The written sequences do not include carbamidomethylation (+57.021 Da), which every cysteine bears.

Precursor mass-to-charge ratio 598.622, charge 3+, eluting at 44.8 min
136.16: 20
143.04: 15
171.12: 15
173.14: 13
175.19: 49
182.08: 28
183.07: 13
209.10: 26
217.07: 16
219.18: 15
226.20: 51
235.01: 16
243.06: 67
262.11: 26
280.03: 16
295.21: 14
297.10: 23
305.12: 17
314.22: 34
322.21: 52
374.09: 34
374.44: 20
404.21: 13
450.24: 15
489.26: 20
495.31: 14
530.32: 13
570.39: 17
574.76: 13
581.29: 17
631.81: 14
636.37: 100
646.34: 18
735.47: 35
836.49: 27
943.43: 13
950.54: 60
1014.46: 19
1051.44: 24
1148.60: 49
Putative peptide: NQAAM[+15.9949]NPTNTVFDAKR [confident, 99%]
Modifications: oxidation on M5; Formula: C74H120N24O26S; Calculated mass: 1792.8526 Da; Intensity explained: 59%; Bonds covered: 12 of 15; Measured neutral mass: 1792.844 Da
Marked peaks:
  636.37 y5
  243.06 b2
  950.54 y8
  226.20 b2-NH3
  1148.60 y10
  175.19 y1
  735.47 y6
  314.22 b3
  374.09 y3
  836.49 y7
  1051.44 y9
  297.10 b3-NH3
  489.26 y4
  646.34 b6
  631.81 y11++
  574.76 y10++
  530.32 b10++

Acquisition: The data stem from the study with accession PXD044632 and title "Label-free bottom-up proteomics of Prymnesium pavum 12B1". The specimen is from Prymnesium parvum. Experimental condition: strain: 12B1; material: lyophilized cell pellet; extract: tryptic peptides (urea/SDS lysate). The enzyme used for digestion was trypsin. Fragmentation: HCD; instrument: Orbitrap Fusion. Fragment masses are of low resolution, good to about 0.5 m/z.